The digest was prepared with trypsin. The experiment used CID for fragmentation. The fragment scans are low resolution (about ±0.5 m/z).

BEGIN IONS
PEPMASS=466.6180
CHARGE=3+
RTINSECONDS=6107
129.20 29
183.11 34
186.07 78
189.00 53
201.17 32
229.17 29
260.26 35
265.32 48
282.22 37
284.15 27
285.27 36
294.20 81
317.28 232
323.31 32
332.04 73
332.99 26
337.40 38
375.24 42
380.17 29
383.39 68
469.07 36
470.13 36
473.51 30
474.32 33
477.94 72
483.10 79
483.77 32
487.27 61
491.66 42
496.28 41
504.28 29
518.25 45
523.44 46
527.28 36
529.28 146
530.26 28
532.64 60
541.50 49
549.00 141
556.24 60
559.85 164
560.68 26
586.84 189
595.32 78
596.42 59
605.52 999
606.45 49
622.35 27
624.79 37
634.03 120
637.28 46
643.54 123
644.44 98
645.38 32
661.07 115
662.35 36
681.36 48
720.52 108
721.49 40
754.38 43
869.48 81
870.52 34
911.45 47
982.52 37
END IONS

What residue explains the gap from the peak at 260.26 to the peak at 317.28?
The distance between the peaks is 57.02, which fits the residue mass of glycine (G), 57.02.

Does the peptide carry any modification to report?
Modified: yes (carbamidomethylation on K4).

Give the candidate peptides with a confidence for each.
STLK(+57.02)PGLDLVGKI (confidence 90%)

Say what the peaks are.
b2 at 189.00; y2 at 260.26; y3 at 317.28; b4 at 487.27; y5 at 529.28; y5 isotope at 530.26; b10²⁺ at 541.50; y10²⁺ at 549.00; y11²⁺ at 605.52; b12²⁺ at 634.03; b7 at 754.38; b8 at 869.48; b8 isotope at 870.52; y9 at 911.45; b9 at 982.52

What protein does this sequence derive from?
Alkyl hydroperoxide reductase C (B9G79_06685, A0A1Z3N751, Bdellovibrio bacteriovorus), residues 176 to 188; number of other genes with the same peptide: 1.

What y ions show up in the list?
y2, y3, y5, y9, y10 and y11.

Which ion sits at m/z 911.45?
The ion at m/z 911.45 is y9, corresponding to the last 9 residues (PGLDLVGKI), charge 1+.